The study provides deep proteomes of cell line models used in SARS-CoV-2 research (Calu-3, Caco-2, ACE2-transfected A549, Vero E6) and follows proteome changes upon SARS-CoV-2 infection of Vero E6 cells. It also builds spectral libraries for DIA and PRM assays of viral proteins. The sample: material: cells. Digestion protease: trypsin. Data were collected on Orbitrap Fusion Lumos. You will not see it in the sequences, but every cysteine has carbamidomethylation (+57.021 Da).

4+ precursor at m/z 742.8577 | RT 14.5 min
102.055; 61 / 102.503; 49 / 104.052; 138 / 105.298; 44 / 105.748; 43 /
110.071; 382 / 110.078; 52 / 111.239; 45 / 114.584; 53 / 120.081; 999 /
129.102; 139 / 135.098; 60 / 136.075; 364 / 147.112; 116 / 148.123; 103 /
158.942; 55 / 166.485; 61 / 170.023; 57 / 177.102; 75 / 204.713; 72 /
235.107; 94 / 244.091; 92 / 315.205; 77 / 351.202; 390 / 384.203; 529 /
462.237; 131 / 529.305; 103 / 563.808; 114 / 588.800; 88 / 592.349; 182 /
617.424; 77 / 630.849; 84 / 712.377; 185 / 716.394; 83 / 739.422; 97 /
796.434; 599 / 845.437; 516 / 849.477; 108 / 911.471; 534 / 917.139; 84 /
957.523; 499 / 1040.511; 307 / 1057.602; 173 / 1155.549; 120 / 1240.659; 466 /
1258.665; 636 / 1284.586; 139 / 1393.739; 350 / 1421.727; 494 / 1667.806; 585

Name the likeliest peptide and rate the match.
{"VFHPNIHIVSNYMDFNEDGFLQGFK": "very strong, 99%"}

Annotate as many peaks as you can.
102.06 E immonium
104.05 M immonium
110.07 H immonium
120.08 F immonium
129.10 y1-H2O+
136.08 Y immonium
147.11 y1+
244.09 internal-NE
351.20 y3+
384.20 b3+
462.24 y4-NH3+
529.31 b9++
563.81 b10-H2O++
592.35 y5+
739.42 y6+
796.43 y7+
845.44 b7+
911.47 y8+
1040.51 y9+
1057.60 b9+
1240.66 b11-H2O+
1258.67 b11+
1284.59 y11-NH3+
1393.74 a12+
1421.73 b12+
1667.81 b14+

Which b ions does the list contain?
b3, b7, b9, b11, b12 and b14.

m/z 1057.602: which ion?
The peak at m/z 1057.602 is b9+: the first 9 residues (VFHPNIHIV), charge 1+.

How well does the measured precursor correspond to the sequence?
From the calculated m/z, 742.8576, an error of +0.1 ppm follows.

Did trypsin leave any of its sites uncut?
There are none.